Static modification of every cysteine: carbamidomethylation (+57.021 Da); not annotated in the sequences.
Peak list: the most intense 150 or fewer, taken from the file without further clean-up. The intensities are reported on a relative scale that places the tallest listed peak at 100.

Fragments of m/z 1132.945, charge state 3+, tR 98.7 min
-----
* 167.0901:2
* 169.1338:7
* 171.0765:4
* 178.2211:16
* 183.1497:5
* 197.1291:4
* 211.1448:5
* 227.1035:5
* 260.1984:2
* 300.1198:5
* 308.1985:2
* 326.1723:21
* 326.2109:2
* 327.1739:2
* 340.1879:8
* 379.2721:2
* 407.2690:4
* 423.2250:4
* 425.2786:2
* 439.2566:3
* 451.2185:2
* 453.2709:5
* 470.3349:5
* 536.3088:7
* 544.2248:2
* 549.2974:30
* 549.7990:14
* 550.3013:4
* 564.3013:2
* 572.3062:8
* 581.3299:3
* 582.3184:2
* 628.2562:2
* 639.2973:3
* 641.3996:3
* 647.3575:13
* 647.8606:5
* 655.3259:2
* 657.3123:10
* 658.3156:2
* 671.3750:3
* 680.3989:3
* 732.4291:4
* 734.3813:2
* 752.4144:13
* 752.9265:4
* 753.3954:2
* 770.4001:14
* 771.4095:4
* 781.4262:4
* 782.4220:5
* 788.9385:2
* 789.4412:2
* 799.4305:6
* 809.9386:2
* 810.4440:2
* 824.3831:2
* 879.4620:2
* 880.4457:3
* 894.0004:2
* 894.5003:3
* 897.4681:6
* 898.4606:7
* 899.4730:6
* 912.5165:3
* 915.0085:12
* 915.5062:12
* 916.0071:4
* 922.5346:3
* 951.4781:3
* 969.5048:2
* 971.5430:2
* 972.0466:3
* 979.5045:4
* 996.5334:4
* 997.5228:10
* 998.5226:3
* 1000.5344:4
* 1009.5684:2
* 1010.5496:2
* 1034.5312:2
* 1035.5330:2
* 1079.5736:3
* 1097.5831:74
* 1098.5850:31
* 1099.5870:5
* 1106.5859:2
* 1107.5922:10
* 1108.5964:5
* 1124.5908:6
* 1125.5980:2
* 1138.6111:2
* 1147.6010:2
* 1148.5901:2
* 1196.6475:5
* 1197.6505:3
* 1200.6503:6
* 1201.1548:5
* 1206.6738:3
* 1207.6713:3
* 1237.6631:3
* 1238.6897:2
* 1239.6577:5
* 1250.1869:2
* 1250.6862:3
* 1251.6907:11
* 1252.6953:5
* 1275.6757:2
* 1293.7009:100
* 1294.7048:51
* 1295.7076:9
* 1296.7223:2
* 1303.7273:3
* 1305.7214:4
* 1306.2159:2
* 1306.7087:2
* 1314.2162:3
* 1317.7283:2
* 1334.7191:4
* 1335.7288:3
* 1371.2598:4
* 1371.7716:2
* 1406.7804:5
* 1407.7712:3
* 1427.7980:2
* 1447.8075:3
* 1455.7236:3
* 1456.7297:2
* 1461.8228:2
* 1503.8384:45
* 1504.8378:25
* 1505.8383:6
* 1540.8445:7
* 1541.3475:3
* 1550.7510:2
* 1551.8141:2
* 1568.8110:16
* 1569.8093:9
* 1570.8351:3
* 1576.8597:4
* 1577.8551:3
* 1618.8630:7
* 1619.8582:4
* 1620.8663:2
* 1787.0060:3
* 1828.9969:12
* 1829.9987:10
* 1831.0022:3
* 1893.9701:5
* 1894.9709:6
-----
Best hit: STEPELIQVK[GG]SELPLDPLPVPTEEGNPLLK, probability 99%
Molecular formula: C152H250N36O51 | Monoisotopic mass: 3395.8076 Da | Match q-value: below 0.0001 | From protein: Neutral amino acid transporter B(0) (SLC1A5, Q15758) | Taxon: Homo sapiens
Matched peaks:
1293.7009  y12
1097.5831  y10
1294.7048  y12 13C
1503.8384  y14
1098.5850  y10 13C
549.2974  y10++
1504.8378  y14 13C
326.1723  internal PLD
1568.8110  b13
770.4001  b7
549.7990  y10++ 13C
752.4144  y14++
647.3575  y12++
915.0085  y17++
1828.9969  y17
915.5062  y17++ 13C
997.5228  b9
1829.9987  y17 13C
657.3123  b6
1295.7076  y12 13C2
1569.8093  b13 13C
340.1879  internal PEL
572.3062  internal K[GG]SEL
1618.8630  y15
898.4606  b8
536.3088  internal PLDPL
169.1338  internal PV-CO
1505.8383  y14 13C2
1894.9709  b16 13C
1200.6503  y21++
183.1497  internal LP-CO
1406.7804  y13
647.8606  y12++ 13C
1196.6475  y11
1099.5870  y10 13C2
227.1035  internal EP
470.3349  y4
300.1198  b3-H2O
211.1448  internal LP
453.2709  internal PELI
1893.9701  b16
1201.1548  y21++ 13C
1239.6577  b10
916.0071  y17++ 13C2
197.1291  internal PV
979.5045  b9-H2O
171.0765  b2-H2O
771.4095  b7 13C
423.2250  internal PLDP
1000.5344  y9
550.3013  y10++ 13C2
1619.8582  y15 13C
1305.7214  y23-NH3++
1250.6862  y22++ 13C
998.5226  b9 13C
1079.5736  y20++
680.3989  internal PELIQV
1831.0022  y17 13C2
639.2973  b6-H2O
581.3299  internal PELIQ
641.3996  y6
439.2566  internal LPLD
1197.6505  y11 13C
1314.2162  b23++
880.4457  b8-H2O
972.0466  y18++ 13C
1455.7236  b12
544.2248  b5
658.3156  b6 13C
327.1739  internal PLD 13C
971.5430  y18++
260.1984  y2
1551.8141  b13-NH3
1456.7297  b12 13C
1306.7087  y23-NH3++ 13C2
810.4440  y15++ 13C
1250.1869  y22++
1306.2159  y23-NH3++ 13C
308.1985  internal PLP
628.2562  internal PTEEGN
809.9386  y15++
1296.7223  y12 13C3
1275.6757  y12-H2O
655.3259  b11-NH3++
1620.8663  y15 13C2

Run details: The sample was obtained from Homo sapiens. Conditions of this sample: strain: HEK293T; material: cells; genotype: mysterin RZ finger mutant (H4509A) overexpression; extract: K-ε-GG ubiquitin remnant peptide enrichment. Digest: trypsin. Peptides were fragmented with HCD and the spectra were recorded on Orbitrap Fusion Lumos.